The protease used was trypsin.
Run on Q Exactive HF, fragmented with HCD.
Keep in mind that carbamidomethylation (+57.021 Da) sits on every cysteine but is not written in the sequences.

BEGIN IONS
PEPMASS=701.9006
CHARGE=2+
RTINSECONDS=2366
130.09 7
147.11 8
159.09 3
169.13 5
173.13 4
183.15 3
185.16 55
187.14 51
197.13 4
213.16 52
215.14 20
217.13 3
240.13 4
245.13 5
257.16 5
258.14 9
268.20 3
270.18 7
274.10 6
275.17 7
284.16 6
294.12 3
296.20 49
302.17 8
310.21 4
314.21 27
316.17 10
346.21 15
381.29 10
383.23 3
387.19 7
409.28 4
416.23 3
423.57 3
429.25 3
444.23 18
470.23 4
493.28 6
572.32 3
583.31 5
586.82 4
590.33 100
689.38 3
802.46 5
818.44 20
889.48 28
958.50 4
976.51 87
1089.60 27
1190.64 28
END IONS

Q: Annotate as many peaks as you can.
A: 147.11 [y1]; 275.17 [y2]; 346.21 [y3]; 493.28 [y4]; 590.33 [y5]; 818.44 [y7]; 889.48 [y8]; 976.51 [y9]; 1089.60 [y10]; 1190.64 [y11]; 213.16 [b2]; 314.21 [b3]; 130.09 [y1-17]; 257.16 [y2-18]; 258.14 [y2-17]; 958.50 [y9-18]; 586.82 [y11-18(2+)]; 296.20 [b3-18]; 409.28 [b4-18]; 185.16 [a2]; 187.14 [int. LT-28]; 197.13 [int. LT-18]; 215.14 [int. LT]; 217.13 [int. PF-28]; 245.13 [int. PF]; 274.10 [int. SAD]; 284.16 [int. TIS-18]; 302.17 [int. TIS]; 316.17 [int. PFA]; 387.19 [int. ISAD]; 429.25 [int. LPFA]; 444.23 [int. PFAQ]

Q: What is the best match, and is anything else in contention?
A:
- VLTISADLPFAQK (prob. 99%)

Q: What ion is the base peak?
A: The signal at m/z 590.33 is annotated y5: the last 5 residues (PFAQK), charge 1+.

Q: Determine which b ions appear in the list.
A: b2 and b3.

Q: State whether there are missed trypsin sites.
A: No site was missed.

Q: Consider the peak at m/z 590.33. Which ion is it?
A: m/z 590.33 is labelled y5, which refers to the last 5 residues (PFAQK), charge 1+.